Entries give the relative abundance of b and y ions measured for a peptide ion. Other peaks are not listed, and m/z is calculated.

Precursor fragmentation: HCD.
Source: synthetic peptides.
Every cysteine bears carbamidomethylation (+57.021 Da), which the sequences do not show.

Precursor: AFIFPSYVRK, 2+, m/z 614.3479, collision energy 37
147.113 20 y1
219.113 789 b2
303.214 20 y2
332.197 150 b3
375.219 210 y6 2+
402.282 30 y3
448.753 40 y7 2+
565.346 60 y4
652.378 210 y5
749.430 999 y6
896.499 430 y7
1009.583 160 y8

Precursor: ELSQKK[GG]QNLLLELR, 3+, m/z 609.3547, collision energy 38
175.119 340 y1
243.134 287 b2
288.203 617 y2
417.246 287 y3
530.330 999 y4
643.414 829 y5
684.920 181 y10 2+
756.498 308 y6
792.465 74 y12 2+
870.541 393 y7
998.599 340 y8
1240.737 223 y9

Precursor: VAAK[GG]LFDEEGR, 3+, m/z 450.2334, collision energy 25
171.113 400 b2
175.119 40 y1
232.140 170 y2
242.150 50 b3
242.648 20 b4 2+
299.190 20 b5 2+
303.130 40 y5 2+
361.183 280 y3
372.724 30 b6 2+
376.664 90 y6 2+
430.237 30 b7 2+
433.206 20 y7 2+
484.288 70 b4
490.226 440 y4
554.275 350 y8 2+
559.280 20 b9 2+
589.794 769 y9 2+
597.372 170 b5
605.253 999 y5
625.312 529 y10 2+
744.440 40 b6
752.321 599 y6
859.467 20 b7
865.405 519 y7
988.510 10 b8
1107.543 10 y8

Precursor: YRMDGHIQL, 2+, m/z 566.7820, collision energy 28
132.102 10 y1
260.160 230 y2
320.172 20 b2
373.245 60 y3
380.663 559 b6 2+
437.205 330 b7 2+
501.235 999 b8 2+
566.239 110 b4
623.261 50 b5
760.320 629 b6
813.392 20 y7
873.404 569 b7

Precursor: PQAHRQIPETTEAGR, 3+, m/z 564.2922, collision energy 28
175.119 20 y1
226.119 220 b2
295.662 30 b5 2+
297.156 60 b3
303.178 60 y3
359.691 320 b6 2+
416.233 809 b7 2+
430.709 440 y8 2+
432.220 40 y4
434.215 20 b4
464.759 60 b8 2+
529.281 140 b9 2+
533.268 80 y5
579.804 60 b10 2+
629.331 80 y11 2+
630.328 30 b11 2+
634.315 180 y6
694.849 50 b12 2+
697.860 220 y12 2+
718.374 50 b6
733.379 999 y13 2+
763.358 100 y7
797.408 320 y14 2+
831.458 210 b7
860.411 739 y8

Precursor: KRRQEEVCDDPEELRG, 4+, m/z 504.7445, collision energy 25
232.140 10 y2
345.224 80 y3
350.685 450 y6 2+
401.196 60 b9 3+
414.228 20 b6 2+
439.539 330 b10 3+
463.762 30 b7 2+
471.889 90 b11 3+
474.267 220 y4
514.904 30 b12 3+
543.777 30 b8 2+
601.291 120 b9 2+
603.310 120 y5
658.804 999 b10 2+
700.362 210 y6
707.331 60 b11 2+
771.852 70 b12 2+

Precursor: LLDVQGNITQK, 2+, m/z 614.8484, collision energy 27
147.113 55 y1
227.175 300 b2
275.171 33 y2
342.202 466 b3
376.219 144 y3
394.717 22 y7 2+
441.271 111 b4
444.251 22 y8 2+
489.303 33 y4
501.764 22 y9 2+
558.306 78 y10 2+
569.329 44 b5
603.346 44 y5
660.367 522 y6
740.394 22 b7
788.426 488 y7
853.478 33 b8
887.495 255 y8
954.525 22 b9
1002.521 999 y9
1115.605 89 y10

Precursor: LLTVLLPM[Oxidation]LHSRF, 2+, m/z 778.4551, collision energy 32
166.086 60 y1
227.175 320 b2
322.187 20 y2
328.223 270 b3
409.219 70 y3
427.292 280 b4
452.229 230 y7 2+
508.771 60 y8 2+
540.376 120 b5
546.278 100 y4
565.313 40 y9 2+
614.847 20 y10 2+
653.460 20 b6
659.362 50 y5
665.371 40 y11 2+
721.913 20 y12 2+
806.398 20 y6
903.451 999 y7
1016.535 360 y8
1129.619 270 y9
1228.687 80 y10
1329.735 90 y11

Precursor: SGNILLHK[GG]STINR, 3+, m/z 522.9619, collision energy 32
145.061 270 b2
175.119 110 y1
259.104 400 b3
289.162 60 y2
372.188 90 b4
402.246 110 y3
416.735 50 y6 2+
485.272 999 b5
503.294 180 y4
532.796 40 b9 2+
541.807 719 y8 2+
590.326 509 y5
598.356 969 b6
654.891 460 y10 2+
711.912 300 y11 2+
740.423 230 y12 2+
832.464 410 y6
969.522 290 y7
1082.607 120 y8
1195.691 30 y9

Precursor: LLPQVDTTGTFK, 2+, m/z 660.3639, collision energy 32
147.113 40 y1
227.175 60 b2
294.181 40 y2
395.229 10 y3
452.250 40 y4
498.753 20 y9 2+
547.280 999 y10 2+
553.298 40 y5
603.822 20 y11 2+
654.346 90 y6
769.373 200 y7
868.441 420 y8
996.500 130 y9
1093.552 240 y10

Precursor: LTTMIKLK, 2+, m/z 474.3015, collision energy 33
147.113 360 y1
215.139 310 b2
260.197 210 y2
316.187 20 b3
316.712 20 y5 2+
367.236 100 y6 2+
388.292 330 y3
417.760 120 y7 2+
447.227 80 b4
501.376 390 y4
632.416 430 y5
688.406 150 b6
733.464 999 y6
801.490 30 b7
834.512 549 y7